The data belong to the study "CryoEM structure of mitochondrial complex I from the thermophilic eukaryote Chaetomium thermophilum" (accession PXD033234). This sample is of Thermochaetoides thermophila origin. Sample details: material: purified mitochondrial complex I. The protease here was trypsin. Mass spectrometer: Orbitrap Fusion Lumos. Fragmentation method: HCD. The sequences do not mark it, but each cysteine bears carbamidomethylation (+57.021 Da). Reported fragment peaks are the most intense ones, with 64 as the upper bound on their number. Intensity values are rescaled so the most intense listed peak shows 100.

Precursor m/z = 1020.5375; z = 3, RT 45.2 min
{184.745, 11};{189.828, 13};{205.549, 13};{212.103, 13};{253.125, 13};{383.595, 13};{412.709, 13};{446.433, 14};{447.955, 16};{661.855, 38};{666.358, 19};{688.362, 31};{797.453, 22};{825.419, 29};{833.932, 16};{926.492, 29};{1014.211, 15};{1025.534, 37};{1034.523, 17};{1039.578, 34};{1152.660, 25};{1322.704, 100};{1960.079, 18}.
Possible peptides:
  GAGAALKDIEILVDENGAPTVSLHGAAAEAAK | 0.90
Mods: none
Elemental formula: C132H219N37O46
Bonds covered: 9 of 31
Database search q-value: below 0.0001
From protein: Fatty acid synthase subunit alpha (CTHT_0037740, G0S866)
Organism: Chaetomium thermophilum
Measured neutral mass: 3058.591 Da
Annotation: y14++ 661.855, b8-H2O 666.358, y8 688.362, b9 797.453, y9 825.419, b17++ 833.932, b10 926.492, y11 1025.534, b11 1039.578, b12 1152.660, y14 1322.704